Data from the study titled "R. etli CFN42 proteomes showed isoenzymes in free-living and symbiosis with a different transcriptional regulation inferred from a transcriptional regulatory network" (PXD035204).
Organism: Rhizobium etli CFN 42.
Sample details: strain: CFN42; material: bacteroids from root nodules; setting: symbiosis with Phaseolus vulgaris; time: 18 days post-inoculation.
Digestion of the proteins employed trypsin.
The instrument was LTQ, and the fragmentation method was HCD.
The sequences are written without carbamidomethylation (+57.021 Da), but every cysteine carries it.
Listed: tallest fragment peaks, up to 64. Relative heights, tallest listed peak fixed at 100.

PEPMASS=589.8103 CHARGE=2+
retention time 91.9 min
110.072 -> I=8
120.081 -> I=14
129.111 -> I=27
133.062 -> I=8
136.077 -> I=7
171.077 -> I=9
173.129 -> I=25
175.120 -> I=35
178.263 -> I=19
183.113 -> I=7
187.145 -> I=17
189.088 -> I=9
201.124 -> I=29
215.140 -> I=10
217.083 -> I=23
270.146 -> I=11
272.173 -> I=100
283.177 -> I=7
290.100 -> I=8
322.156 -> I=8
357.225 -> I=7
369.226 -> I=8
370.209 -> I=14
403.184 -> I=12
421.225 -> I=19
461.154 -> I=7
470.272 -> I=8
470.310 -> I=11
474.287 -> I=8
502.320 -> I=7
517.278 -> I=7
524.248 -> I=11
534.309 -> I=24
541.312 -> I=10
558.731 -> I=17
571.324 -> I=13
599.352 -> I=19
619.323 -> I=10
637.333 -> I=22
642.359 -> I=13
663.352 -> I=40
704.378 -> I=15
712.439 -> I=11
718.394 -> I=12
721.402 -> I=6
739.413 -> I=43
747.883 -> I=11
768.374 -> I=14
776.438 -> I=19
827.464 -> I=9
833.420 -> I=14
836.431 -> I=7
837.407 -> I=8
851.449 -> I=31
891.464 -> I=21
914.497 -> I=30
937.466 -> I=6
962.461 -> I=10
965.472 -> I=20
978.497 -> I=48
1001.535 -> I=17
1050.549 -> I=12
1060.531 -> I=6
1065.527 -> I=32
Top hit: LSSDLEIVM(+15.99)R
Probability: 0.99
Mods: oxidation on M9; Precursor mass error: +4.0 ppm; Bond coverage: 9 of 9; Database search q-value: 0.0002; Protein: Phospho-2-dehydro-3-deoxyheptonate aldolase (aroG, Q2K7N7); Protein positions: 83-92; Taxon: Rhizobium etli; Precursor neutral mass: 1177.606 Da
Peak labels:
- a2, 173.129
- y1, 175.120
- b2-H2O, 183.113
- b2, 201.124
- b3-H2O, 270.146
- int. SSD, 290.100
- y2, 322.156
- y3-CH4SO, 357.225
- b4, 403.184
- y3, 421.225
- y4-CH4SO, 470.310
- y4-NH3, 517.278
- y4, 534.309
- y5-CH4SO, 599.352
- y5, 663.352
- y6-CH4SO, 712.439
- y6, 776.438
- y7-CH4SO, 827.464
- y7, 891.464
- y8-CH4SO, 914.497
- y8, 978.497
- y9-CH4SO, 1001.535
- y9, 1065.527
Apparently also in the isolation window: HGIDTIMCTPTATPPR (3+), giving y2 272.173, y3 369.226, y4 470.272, b5 524.248, y5 541.312, b6 637.333, y6 642.359, y7 739.413, b7 768.374